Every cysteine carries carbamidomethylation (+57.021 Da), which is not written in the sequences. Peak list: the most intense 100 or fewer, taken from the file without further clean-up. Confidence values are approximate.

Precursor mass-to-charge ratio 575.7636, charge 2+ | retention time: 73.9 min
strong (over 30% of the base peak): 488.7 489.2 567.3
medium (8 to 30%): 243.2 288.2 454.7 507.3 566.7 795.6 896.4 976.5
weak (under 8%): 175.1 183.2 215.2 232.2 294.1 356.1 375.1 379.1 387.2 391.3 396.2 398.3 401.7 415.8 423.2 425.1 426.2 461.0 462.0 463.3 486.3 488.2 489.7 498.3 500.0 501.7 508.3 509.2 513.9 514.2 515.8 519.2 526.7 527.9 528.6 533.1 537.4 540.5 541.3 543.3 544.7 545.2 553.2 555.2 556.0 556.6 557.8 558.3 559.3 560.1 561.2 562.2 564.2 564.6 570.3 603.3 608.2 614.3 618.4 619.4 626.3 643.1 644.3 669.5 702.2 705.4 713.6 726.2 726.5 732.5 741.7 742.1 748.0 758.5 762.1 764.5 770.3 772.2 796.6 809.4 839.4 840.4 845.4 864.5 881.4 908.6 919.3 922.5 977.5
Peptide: SSPDWAQFGR
Certainty: 99%
Matched intensity: 30%; Cleavages seen: 5 of 9; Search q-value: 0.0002; From protein: Phospholipid/glycerol acyltransferase domain-containing protein (AB1Y20_001683, A0AB34KBW4); Measured neutral mass: 1149.513 Da; Stretches of unproven order: P3-D4, W5-A6, G9-R10
Matched peaks: 232.2 [y2], 379.1 [y3], 507.3 [y4], 976.5 [y8], 488.7 [y8²⁺], 387.2 [b4], 644.3 [b6], 919.3 [b8], 555.2 [b5-H2O], 626.3 [b6-H2O], 566.7 [p-H2O²⁺], 508.3 [y4+i], 977.5 [y8+i]

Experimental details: Species of origin: Prymnesium parvum. Experimental condition: strain: 12B1; material: lyophilized cell pellet; extract: tryptic peptides (urea/SDS lysate). The peptides come from proteins digested with trypsin. Fragment spectra were generated by CID and measured on Orbitrap Fusion. Fragments were measured at unit resolution, so match them within 0.5 m/z.